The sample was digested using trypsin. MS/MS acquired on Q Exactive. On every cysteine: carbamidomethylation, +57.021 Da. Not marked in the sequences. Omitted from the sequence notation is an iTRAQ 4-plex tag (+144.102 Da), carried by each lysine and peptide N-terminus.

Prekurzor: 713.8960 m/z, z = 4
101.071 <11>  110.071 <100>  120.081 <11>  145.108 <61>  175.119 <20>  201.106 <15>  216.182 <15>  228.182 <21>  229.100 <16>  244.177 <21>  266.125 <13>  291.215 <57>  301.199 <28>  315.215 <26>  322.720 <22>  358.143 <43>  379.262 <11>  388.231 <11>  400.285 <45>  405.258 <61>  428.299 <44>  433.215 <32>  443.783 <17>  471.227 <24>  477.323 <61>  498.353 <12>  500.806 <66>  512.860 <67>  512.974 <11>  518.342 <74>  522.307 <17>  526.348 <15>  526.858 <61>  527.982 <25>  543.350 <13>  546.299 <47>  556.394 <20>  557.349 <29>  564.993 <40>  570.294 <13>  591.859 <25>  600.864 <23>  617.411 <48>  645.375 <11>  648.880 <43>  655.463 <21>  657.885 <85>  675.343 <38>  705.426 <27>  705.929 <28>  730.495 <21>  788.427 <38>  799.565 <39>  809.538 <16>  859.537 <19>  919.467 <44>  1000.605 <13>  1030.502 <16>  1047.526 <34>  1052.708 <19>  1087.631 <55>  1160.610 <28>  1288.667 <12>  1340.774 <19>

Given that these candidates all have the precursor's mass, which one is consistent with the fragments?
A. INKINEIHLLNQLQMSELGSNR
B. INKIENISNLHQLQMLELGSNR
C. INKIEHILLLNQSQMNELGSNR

B - INKIENISNLHQLQMLELGSNR. Series b and y, matched ions: 9 for A, 20 for B and 8 for C.

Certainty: 99%
Peak assignments:
101.071: Q immonium
110.071: H immonium
145.108: cleaved tag
175.119: y1
266.125: internal HQ
322.720: b3++
379.262: b4++
433.215: y4
443.783: b5++
500.806: b6++
522.307: b11+++
546.299: y5
557.349: b7++
564.993: b12+++
591.859: b8-H2O++
600.864: b8++
645.375: b14+++
648.880: b9-H2O++
657.885: b9++
675.343: y6
705.426: b10-H2O++
705.929: b10-H2O++ isotope
788.427: y7
919.467: y8
1000.605: b6
1030.502: y9-NH3
1047.526: y9
1160.610: y10
1288.667: y11